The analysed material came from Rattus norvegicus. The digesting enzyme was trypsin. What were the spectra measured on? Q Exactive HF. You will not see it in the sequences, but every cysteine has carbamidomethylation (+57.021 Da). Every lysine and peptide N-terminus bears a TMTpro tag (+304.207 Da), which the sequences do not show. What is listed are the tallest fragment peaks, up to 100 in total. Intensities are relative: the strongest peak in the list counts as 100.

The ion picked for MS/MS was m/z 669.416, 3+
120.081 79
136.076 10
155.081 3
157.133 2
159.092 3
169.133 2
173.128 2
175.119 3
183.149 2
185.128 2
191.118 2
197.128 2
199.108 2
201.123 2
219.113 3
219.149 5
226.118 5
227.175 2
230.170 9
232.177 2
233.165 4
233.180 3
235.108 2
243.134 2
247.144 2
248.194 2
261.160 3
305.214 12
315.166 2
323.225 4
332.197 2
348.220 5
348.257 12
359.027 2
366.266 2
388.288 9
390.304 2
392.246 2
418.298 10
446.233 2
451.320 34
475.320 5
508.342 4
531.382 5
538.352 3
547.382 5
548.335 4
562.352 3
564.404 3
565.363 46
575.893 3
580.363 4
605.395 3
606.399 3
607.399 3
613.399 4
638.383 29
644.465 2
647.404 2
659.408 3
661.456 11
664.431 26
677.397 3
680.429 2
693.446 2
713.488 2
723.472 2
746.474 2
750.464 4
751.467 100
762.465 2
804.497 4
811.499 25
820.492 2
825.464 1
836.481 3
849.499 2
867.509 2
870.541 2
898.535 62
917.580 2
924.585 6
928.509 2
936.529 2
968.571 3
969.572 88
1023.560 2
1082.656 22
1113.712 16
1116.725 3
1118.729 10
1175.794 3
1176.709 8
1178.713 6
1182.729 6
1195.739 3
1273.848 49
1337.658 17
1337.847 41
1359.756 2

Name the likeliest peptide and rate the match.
{"IGYIFALLFVNK": "very strong, 99%"}

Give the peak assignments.
y1: 451.320
y2: 565.363
y3: 664.431
y4: 811.499
y5: 924.585
b1: 418.298
b2: 475.320
b3: 638.383
b4: 751.467
b5: 898.535
b6: 969.572
b7: 1082.656
b8: 1195.739
y2-NH3: 548.335
y3-NH3: 647.404
a1: 390.304
a4: 723.472
a5: 870.541
internal AL-CO: 157.133
internal AL: 185.128
internal FA-CO: 191.118
internal FA: 219.113
internal FV-CO: 219.149
internal LL: 227.175
internal IF-CO: 233.165
internal FV: 247.144
internal IF: 261.160
internal IFA: 332.197
immonium F: 120.081
immonium Y: 136.076
tag ion: 305.214

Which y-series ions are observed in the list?
y1, y2, y3, y4 and y5.